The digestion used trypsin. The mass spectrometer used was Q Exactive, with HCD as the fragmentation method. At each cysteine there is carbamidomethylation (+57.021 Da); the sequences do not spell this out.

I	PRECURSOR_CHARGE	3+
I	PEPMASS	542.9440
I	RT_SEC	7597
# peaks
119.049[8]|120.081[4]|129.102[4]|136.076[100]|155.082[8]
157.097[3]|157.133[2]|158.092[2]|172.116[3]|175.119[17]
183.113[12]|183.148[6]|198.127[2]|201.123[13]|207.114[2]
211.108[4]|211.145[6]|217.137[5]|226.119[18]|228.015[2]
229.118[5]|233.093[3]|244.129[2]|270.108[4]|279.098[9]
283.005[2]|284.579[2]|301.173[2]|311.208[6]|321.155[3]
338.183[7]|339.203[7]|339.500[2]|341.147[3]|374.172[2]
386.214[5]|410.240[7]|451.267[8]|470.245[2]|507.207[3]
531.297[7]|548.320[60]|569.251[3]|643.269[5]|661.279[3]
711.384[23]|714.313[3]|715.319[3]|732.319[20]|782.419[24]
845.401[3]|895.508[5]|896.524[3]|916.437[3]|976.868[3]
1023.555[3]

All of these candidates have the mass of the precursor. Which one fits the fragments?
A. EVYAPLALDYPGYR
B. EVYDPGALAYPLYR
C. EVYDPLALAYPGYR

Option: B; peptide: EVYDPGALAYPLYR. Match counts for b and y ions: 3 for A, 14 for B and 5 for C.

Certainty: almost certain, 99%
Peak labels: 136.076 Y immonium | 548.320 y4 | 782.419 y6 | 711.384 y5 | 732.319 b7 | 226.119 int(PGA) | 175.119 y1 | 201.123 a2 | 279.098 int(YD) | 451.267 y3 | 155.082 int(PG) | 410.240 int(PGALA) | 338.183 y2 | 531.297 y4-NH3 | 339.203 int(PGAL) | 211.145 int(PL) | 183.148 int(PL-CO) | 643.269 b6-H2O | 895.508 y7 | 229.118 b2 | 211.108 b2-H2O | 270.108 int(DPG) | 845.401 b8 | 916.437 b9 | 507.207 b4 | 1023.555 y9 | 714.313 b7-H2O | 321.155 y2-NH3 | 341.147 int(DPGA) | 661.279 b6 | 374.172 b3-H2O | 158.092 y1-NH3